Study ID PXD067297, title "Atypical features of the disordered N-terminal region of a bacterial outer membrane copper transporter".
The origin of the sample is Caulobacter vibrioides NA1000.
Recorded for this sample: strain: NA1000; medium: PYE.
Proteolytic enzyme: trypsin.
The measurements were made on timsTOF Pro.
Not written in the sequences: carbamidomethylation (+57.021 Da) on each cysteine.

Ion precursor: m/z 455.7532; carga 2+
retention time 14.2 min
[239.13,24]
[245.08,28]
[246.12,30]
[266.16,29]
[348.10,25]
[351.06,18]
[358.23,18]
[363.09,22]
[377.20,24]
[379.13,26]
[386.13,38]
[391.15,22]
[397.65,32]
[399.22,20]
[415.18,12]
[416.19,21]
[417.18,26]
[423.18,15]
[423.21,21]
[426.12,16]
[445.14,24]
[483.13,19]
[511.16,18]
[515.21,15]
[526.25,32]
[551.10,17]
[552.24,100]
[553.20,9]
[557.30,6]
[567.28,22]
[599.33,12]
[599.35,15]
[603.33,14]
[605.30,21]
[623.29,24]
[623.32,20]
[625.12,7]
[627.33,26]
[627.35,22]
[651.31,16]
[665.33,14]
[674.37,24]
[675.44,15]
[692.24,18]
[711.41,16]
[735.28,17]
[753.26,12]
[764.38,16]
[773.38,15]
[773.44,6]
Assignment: HVADEVIK
Confidence in the match: 0.99
Calculated monoisotopic mass: 909.4920 Da
Cleavages seen: 6 of 7
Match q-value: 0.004
Species: Caulobacter vibrioides
Observed mass: 909.492 Da
Residues whose order the peaks leave open: D4-E5
Explained peaks:
[239.13,24] "unknown"
[245.08,28] "unknown"
[246.12,30] "unknown"
[266.16,29] "unknown"
[348.10,25] "unknown"
[351.06,18] "unknown"
[358.23,18] "unknown"
[363.09,22] "unknown"
[377.20,24] "unknown"
[379.13,26] "unknown"
[386.13,38] "unknown"
[391.15,22] "unknown"
[397.65,32] "unknown"
[399.22,20] "unknown"
[415.18,12] "unknown"
[416.19,21] "unknown"
[417.18,26] "unknown"
[423.18,15] "unknown"
[423.21,21] "unknown"
[426.12,16] "unknown"
[445.14,24] "unknown"
[483.13,19] "unknown"
[511.16,18] "unknown"
[515.21,15] "unknown"
[526.25,32] "unknown"
[551.10,17] "unknown"
[552.24,100] "b5"
[553.20,9] "unknown"
[557.30,6] "unknown"
[567.28,22] "unknown"
[599.33,12] "unknown"
[599.35,15] "unknown"
[603.33,14] "y5"
[605.30,21] "unknown"
[623.29,24] "unknown"
[623.32,20] "unknown"
[625.12,7] "unknown"
[627.33,26] "unknown"
[627.35,22] "unknown"
[651.31,16] "b6"
[665.33,14] "unknown"
[674.37,24] "y6"
[675.44,15] "unknown"
[692.24,18] "unknown"
[711.41,16] "unknown"
[735.28,17] "unknown"
[753.26,12] "unknown"
[764.38,16] "b7"
[773.38,15] "unknown"
[773.44,6] "y7"